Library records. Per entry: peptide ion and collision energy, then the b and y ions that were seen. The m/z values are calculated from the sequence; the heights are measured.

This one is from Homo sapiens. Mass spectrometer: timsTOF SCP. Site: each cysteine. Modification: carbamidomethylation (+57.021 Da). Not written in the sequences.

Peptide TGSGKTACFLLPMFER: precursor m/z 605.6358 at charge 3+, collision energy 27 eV
340.165 28 y5++
382.174 17 b8++
431.225 20 b5
451.230 17 y3
453.249 15 y7++
455.708 28 b9++
512.250 27 b10++
526.784 19 y8++
532.273 21 b6
568.792 22 b11++
582.270 16 y4
603.310 14 b7
679.323 100 y5
763.340 15 b8
792.407 12 y6
905.491 22 y7
910.409 22 b9
1023.493 15 b10
1136.577 6 b11

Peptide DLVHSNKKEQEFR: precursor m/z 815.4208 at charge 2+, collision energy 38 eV
229.118 55 b2
322.187 63 y2
465.246 100 b4
552.278 39 b5
579.289 70 y4
666.321 11 b6
708.331 13 y5
794.416 59 b7
836.426 61 y6
1165.596 57 y9

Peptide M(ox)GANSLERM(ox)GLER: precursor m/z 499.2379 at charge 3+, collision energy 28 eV
276.101 27 b3
304.162 40 y2
389.205 43 y6++
417.246 32 y3
453.727 34 y7++
474.267 25 y4
510.269 63 y8++
553.785 56 y9++
610.806 37 y10++
621.302 12 y5
646.325 28 y11++
674.836 100 y12++

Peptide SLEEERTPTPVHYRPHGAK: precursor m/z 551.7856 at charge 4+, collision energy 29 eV
275.171 35 y3
333.196 54 y6++
372.680 59 b6++
412.230 19 y4
423.204 24 b7++
483.257 52 y8++
509.283 29 y5
532.791 52 y9++
581.317 76 y10++
665.384 60 y6
680.368 100 y12++
828.448 75 y7
845.400 36 b7
873.463 8 y15++
965.482 31 b16++
965.506 37 y8
1161.628 23 y10

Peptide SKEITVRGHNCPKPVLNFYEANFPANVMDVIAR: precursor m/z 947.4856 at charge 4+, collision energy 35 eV
359.240 69 y3
543.292 28 y10++
616.826 100 y11++
673.848 60 y12++
704.376 33 y6
709.366 83 y13++
754.394 100 b13++
917.487 29 y8
988.524 15 y9
1085.577 62 y10
1204.625 12 y21++
1221.123 41 b21++